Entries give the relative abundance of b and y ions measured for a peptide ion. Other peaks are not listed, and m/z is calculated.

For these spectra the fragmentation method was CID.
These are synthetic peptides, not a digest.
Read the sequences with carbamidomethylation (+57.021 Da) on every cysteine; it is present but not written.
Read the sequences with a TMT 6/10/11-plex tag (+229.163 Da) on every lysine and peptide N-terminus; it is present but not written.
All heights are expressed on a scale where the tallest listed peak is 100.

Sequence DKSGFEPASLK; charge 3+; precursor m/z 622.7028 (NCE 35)
345.197 9 b1
351.731 3 b2++
372.744 7 y5++
376.276 21 y1
395.247 5 b3++
423.758 10 b4++
489.360 13 y2
497.292 25 b5++
561.813 100 b6++
576.392 27 y3
582.827 1 y9++
610.340 9 b7++
645.858 24 b8++
647.429 13 y4
689.374 11 b9++
702.455 1 b2
744.482 86 y5
745.916 43 b10++
761.456 25 y10++
789.487 1 b3
846.509 14 b4
873.524 6 y6
993.577 4 b5
1020.593 1 y7
1077.614 1 y8
1122.620 13 b6
1164.646 1 y9

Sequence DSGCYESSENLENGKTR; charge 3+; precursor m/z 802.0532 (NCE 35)
276.167 3 y2
317.216 2 y3++
345.197 40 b1
345.727 6 y4++
402.748 32 y5++
432.229 7 b2
467.269 3 y6++
489.251 10 b3
523.811 15 y7++
580.833 57 y8++
633.424 14 y3
645.354 21 y9++
649.281 42 b4
688.870 35 y10++
690.446 24 y4
732.386 100 y11++
804.489 3 y5
812.345 24 b5
878.439 20 y13++
933.531 29 y6
941.387 51 b6
958.455 15 y14++
986.965 28 y15++
1028.419 22 b7
1030.481 74 y16++
1046.616 17 y7
1064.996 7 b15++
1115.451 66 b8
1160.658 10 y8
1244.494 20 b9
1289.701 4 y9
1358.537 9 b10
1376.733 4 y10
1463.765 16 y11
1471.621 4 b11
1600.663 13 b12
1771.728 2 b14

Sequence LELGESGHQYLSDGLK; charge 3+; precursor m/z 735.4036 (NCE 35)
343.254 2 b1
376.276 21 y1
472.297 5 b2
489.360 6 y2
512.797 19 y7++
526.782 16 b8++
546.381 42 y3
576.827 9 y8++
585.381 4 b3
590.812 100 b9++
642.402 4 b4
645.356 7 y9++
661.408 19 y4
672.343 49 b10++
673.867 4 y10++
717.383 12 y11++
748.440 43 y5
771.445 15 b5
772.401 14 b12++
781.904 1 y12++
810.415 2 y13++
829.915 45 b13++
858.477 23 b6
861.524 28 y6
866.957 2 y14++
914.968 9 b15++
915.498 29 b7
931.478 2 y15++
1024.588 42 y7
1052.557 15 b8
1152.646 5 y8
1180.616 1 b9

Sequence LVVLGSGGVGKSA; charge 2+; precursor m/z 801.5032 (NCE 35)
343.254 38 b1
442.323 63 b2
534.345 5 y3
541.391 71 b3
591.366 29 y4
654.475 57 b4
690.435 6 y5
711.497 25 b5
713.463 56 b11++
747.456 14 y6
756.979 28 b12++
804.478 17 y7
855.550 7 b7
891.510 25 y8
912.572 12 b8
948.531 100 y9
1011.640 16 b9
1061.615 66 y10
1068.661 5 b10
1160.684 48 y11
1259.752 30 y12

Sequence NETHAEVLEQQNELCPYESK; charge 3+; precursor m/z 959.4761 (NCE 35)
356.185 2 b4++
376.276 8 y1
426.737 2 y5++
456.225 9 b6++
463.308 11 y2
473.256 3 b2
505.759 13 b7++
506.752 4 y6++
562.301 5 b8++
574.303 4 b3
592.350 7 y3
626.822 11 b9++
684.837 2 y9++
690.852 13 b10++
711.362 3 b4
748.866 2 y10++
754.881 18 b11++
755.414 8 y4
782.399 1 b5
811.902 13 b12++
812.896 3 y11++
852.466 85 y5
876.424 55 b13++
877.417 7 y12++
911.442 9 b6
932.966 74 b14++
933.959 8 y13++
983.493 1 y14++
1010.510 9 b7
1012.497 100 y6
1012.981 52 b15++
1123.594 11 b8
1125.581 16 y7
1143.039 5 b17++
1207.560 21 b18++
1251.076 9 b19++
1252.637 10 b9
1254.624 8 y8
1368.667 13 y9
1380.696 5 b10
1496.725 3 y10
1508.754 1 b11
1622.797 1 b12
1624.784 3 y11
1753.826 2 y12
1864.924 2 b14

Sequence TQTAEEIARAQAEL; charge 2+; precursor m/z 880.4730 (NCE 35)
331.218 7 b1
332.182 1 y3
436.253 1 y8++
459.276 10 b2
460.240 1 y4
560.324 9 b3
615.338 19 b9++
631.361 12 b4
651.338 7 y12++
687.378 7 y6
715.368 27 y13++
750.404 16 b12++
758.416 14 y7
760.404 30 b5
814.926 100 b13++
889.446 28 b6
1000.542 20 y9
1002.531 18 b7
1073.568 13 b8
1129.585 11 y10
1200.622 17 y11
1229.669 3 b9
1300.706 2 b10
1301.670 18 y12
1428.764 1 b11
1429.728 11 y13